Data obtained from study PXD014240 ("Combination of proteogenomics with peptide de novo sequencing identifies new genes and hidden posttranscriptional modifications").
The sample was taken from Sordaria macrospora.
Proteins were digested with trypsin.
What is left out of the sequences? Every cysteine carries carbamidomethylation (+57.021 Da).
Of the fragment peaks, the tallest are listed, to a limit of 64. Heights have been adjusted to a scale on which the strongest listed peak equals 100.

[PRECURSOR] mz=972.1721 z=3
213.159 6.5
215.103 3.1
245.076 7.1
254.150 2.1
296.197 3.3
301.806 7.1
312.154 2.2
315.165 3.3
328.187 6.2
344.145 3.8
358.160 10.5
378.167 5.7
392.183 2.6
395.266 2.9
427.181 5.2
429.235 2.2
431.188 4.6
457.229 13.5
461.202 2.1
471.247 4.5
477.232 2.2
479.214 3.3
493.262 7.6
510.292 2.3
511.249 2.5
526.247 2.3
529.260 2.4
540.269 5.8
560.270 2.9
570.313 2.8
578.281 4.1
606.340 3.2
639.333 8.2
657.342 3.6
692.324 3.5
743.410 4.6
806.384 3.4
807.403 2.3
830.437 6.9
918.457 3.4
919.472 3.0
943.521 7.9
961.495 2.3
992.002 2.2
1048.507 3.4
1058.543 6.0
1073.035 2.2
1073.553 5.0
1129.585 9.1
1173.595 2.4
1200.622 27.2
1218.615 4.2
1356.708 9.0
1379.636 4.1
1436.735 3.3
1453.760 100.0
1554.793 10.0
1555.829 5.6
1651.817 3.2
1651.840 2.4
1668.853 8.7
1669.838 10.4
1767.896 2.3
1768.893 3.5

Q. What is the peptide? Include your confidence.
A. LVDELSLYDVVNTPGVAADLSHISSTAK
Certainty: 99%
Alternative assignments: n/a

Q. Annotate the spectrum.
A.
- 493.262: y5
- 606.340: y6
- 743.410: y7
- 830.437: y8
- 943.521: y9
- 1058.543: y10
- 1129.585: y11
- 1200.622: y12
- 1356.708: y14
- 1453.760: y15
- 1554.793: y16
- 1668.853: y17
- 1767.896: y18
- 1073.035: y21 2+
- 213.159: b2
- 328.187: b3
- 457.229: b4
- 570.313: b5
- 657.342: b6
- 1048.507: b9
- 1436.735: y15-NH3
- 1651.840: y17-NH3
- 639.333: b6-H2O
- 1768.893: b17-NH3
- 429.235: a4
- 215.103: VD internal
- 245.076: DE internal
- 254.150: PGV internal
- 315.165: VNT internal
- 344.145: VDE internal
- 358.160: DEL internal
- 378.167: YDV internal
- 392.183: LYD internal
- 477.232: YDVV internal
- 479.214: SLYD internal
- 511.249: PGVAAD internal

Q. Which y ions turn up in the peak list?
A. y5, y6, y7, y8, y9, y10, y11, y12, y14, y15, y16, y17, y18 and y21.

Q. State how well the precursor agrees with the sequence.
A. We calculate m/z 972.1730, so the error is -0.9 ppm.